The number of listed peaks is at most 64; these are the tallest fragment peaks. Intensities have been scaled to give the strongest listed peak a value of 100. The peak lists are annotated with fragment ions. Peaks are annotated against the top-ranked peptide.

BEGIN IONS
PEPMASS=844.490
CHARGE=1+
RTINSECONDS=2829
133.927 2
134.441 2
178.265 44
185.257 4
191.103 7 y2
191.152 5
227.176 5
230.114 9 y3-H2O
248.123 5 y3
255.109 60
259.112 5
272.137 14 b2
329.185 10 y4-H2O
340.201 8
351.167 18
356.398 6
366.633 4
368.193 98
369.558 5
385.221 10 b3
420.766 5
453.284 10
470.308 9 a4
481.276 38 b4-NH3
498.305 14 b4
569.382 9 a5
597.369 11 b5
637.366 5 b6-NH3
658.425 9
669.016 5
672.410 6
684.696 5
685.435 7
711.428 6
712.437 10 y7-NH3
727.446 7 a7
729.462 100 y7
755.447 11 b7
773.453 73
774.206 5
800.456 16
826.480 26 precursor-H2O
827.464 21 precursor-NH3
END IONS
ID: DRLIVGTA (confidence 99%)
Mods: none; Chemical formula: C36H65N11O12; Calculated mass: 843.4814 Da; Intensity explained: 43%; Cleavages seen: 7 of 7; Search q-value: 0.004; From protein: Mitotic checkpoint protein BUB3 (BUB3, O43684); Protein positions: 148-155; Protein's organism: Homo sapiens; Stretches of unproven order: none

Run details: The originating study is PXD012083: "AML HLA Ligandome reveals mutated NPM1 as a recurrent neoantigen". The sample was prepared from Homo sapiens. Conditions of this sample: clinical group: acute myeloid leukemia; extract: HLA-bound peptides (immunoprecipitation). Note that the peptides were measured with no protease digestion. Fragmentation | HCD.